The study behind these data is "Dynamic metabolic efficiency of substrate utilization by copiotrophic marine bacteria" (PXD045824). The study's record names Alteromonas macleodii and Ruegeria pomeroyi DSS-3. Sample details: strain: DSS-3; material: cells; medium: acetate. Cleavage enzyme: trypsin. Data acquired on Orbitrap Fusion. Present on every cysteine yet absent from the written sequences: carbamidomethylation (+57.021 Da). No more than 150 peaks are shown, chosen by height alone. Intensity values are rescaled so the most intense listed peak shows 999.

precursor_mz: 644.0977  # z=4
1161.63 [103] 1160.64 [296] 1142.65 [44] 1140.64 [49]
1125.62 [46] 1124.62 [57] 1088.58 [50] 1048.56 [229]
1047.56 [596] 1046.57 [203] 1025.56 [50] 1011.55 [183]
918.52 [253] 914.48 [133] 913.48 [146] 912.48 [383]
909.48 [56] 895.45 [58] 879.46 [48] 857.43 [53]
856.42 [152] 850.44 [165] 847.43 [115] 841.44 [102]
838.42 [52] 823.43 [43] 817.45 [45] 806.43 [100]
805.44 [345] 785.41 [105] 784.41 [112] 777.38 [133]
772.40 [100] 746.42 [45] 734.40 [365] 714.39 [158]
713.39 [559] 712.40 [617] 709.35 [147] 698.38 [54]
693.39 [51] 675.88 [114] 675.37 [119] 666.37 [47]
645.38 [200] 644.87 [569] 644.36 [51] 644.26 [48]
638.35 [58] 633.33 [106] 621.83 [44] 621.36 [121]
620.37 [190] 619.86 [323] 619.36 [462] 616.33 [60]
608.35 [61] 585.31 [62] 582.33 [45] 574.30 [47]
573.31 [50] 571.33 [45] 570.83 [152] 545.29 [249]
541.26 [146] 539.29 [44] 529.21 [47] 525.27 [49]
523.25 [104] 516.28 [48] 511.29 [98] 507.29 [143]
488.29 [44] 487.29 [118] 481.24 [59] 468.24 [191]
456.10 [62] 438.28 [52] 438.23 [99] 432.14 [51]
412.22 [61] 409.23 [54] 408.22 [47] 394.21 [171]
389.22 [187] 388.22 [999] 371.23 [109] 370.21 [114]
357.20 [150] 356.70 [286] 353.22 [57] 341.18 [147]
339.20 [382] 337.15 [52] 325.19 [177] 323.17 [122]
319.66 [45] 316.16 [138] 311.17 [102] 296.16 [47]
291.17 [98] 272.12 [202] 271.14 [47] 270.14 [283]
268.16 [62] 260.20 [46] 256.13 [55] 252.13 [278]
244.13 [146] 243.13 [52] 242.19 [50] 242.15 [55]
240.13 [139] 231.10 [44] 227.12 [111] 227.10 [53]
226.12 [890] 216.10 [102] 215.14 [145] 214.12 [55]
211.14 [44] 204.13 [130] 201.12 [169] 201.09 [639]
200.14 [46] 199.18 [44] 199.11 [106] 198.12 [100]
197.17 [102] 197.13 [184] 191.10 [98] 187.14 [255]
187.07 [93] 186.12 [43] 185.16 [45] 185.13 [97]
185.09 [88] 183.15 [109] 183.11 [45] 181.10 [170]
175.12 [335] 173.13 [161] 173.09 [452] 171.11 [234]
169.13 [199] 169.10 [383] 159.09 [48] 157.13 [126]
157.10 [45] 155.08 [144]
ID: AEAPATPAFLSPAPQLVAEPQVPSGK
Est. probability: 99%
Other contenders: n/a
Explained intensity: 37%
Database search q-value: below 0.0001
What each peak is: 388.22 = y4 | 201.09 = b2 | 712.40 = y7 | 173.09 = a2 | 912.48 = y9 | 339.20 = int PQL | 356.70 = y7²⁺ | 270.14 = int PAT | 252.13 = int PAT-H2O | 272.12 = b3 | 389.22 = y4 isotope | 1011.55 = y10 | 325.19 = int PQV | 394.21 = int PAPQ | 856.42 = b9 | 709.35 = b8 | 341.18 = int APAT | 913.48 = y9 isotope | 244.13 = a3 | 541.26 = b6 | 507.29 = int PAPQL | 240.13 = int APA | 316.16 = int PAF | 914.48 = y9 2nd isotope | 204.13 = y2 | 675.37 = y13²⁺ | 487.29 = y5 | 370.21 = y4-H2O | 675.88 = y13²⁺ isotope | 523.25 = b6-H2O | 841.44 = y8 | 291.17 = y3 | 585.31 = int PATPAF | 412.22 = y8-H2O²⁺ | 638.35 = int PQLVAE | 895.45 = y9-NH3 | 1124.62 = y11 | 256.13 = int SPA | 857.43 = b9 isotope | 516.28 = int PAFLS | 666.37 = y13-H2O²⁺ | 1125.62 = y11 isotope | 488.29 = y5 isotope | 186.12 = y2-H2O | 823.43 = y8-H2O
Another precursor seems to contribute: KIEIAPLAFMR/2 at m/z 644.87, with 175.12 = y1 | 242.19 = b2 | 371.23 = b3 | 734.40 = y6 | 805.44 = y7 | 918.52 = y8 | 1047.56 = y9